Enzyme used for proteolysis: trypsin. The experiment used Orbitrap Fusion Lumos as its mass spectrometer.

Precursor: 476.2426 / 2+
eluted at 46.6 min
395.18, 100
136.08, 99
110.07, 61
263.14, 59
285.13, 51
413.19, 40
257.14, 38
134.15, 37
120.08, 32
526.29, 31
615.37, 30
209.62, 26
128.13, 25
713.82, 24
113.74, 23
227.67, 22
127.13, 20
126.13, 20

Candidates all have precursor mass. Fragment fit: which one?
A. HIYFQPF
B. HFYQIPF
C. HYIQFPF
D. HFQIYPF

Option D: HFQIYPF.

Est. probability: 95%
Peaks accounted for: 110.07: imm. H, 120.08: imm. F, 136.08: imm. Y, 257.14: a2, 263.14: y2, 285.13: b2, 395.18: b3-H2O, 413.19: b3, 526.29: b4